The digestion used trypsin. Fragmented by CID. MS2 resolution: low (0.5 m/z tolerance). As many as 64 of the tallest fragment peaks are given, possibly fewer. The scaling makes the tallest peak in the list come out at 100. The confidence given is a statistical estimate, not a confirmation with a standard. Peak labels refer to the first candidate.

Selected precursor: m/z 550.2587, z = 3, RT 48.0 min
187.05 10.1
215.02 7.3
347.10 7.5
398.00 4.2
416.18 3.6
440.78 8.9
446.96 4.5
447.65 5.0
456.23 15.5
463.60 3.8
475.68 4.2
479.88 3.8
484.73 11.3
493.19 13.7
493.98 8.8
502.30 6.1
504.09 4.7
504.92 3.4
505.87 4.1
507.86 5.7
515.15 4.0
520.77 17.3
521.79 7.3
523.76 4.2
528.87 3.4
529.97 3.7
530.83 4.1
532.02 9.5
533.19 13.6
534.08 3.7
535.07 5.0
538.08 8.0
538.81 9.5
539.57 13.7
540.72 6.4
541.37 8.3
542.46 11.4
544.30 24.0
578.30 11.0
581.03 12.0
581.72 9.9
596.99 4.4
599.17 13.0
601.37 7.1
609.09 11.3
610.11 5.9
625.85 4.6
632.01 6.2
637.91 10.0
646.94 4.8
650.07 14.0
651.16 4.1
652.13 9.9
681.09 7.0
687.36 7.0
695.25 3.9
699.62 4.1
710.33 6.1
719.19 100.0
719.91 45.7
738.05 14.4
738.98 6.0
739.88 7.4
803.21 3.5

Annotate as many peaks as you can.
- y(3), 347.10
- y(5), 609.09
- y(6), 738.05
- y(8) 2+, 484.73
- b(3), 398.00
- b(6), 681.09
- b(8) 2+, 456.23
- b(9) 2+, 520.77
- b(10) 2+, 578.30
- b(11) 2+, 652.13
- prec-H2O 3+, 544.30
- y(5) isotope, 610.11
- y(6) isotope, 738.98

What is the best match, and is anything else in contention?
1) FHLPGETEEDFATR 99%

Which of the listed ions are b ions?
b3, b6, b8, b9, b10 and b11.

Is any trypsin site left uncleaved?
None were missed.

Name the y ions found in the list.
y3, y5, y6 and y8.

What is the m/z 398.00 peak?
What appears at m/z 398.00 is b(3), namely the first 3 residues (FHL), charge 1+.